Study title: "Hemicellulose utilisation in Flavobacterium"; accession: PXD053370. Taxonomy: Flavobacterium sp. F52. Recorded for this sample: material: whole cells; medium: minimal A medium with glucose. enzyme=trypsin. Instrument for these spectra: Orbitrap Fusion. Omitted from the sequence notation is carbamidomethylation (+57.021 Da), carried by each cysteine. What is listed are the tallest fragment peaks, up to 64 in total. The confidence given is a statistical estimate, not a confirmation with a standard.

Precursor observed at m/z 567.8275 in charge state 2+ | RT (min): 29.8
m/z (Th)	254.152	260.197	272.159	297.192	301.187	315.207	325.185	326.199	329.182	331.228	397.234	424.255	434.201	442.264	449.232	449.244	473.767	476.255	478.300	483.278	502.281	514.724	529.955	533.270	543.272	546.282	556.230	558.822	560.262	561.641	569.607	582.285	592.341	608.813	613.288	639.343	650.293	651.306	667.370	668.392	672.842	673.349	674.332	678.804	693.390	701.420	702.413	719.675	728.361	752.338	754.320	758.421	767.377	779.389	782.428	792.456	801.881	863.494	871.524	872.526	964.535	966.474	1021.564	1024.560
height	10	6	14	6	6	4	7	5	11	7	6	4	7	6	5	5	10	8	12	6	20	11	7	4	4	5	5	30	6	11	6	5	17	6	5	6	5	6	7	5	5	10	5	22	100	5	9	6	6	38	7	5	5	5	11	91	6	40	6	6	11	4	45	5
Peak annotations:
260.197  y_2
478.300  y_4
592.341  y_5
693.390  y_6
792.456  y_7
863.494  y_8
964.535  y_9
1021.564  y_10
272.159  b_3
442.264  b_5
473.767  y_9-H2O^2
502.281  y_10-H2O^2
325.185  b_4-H2O
424.255  b_5-H2O
639.343  b_7-H2O
558.822  parent-H2O^2
329.182  GTAV internal
434.201  TNFA internal
Interpretation: IGTAVTNFAIK (85%); alternatively IGTAVTNFALK (15%)
Leucine and isoleucine cannot be told apart here.
Modified residues: none | Matched intensity: 57% | Bond coverage: 8 of 10 | Precursor neutral mass: 1133.640 Da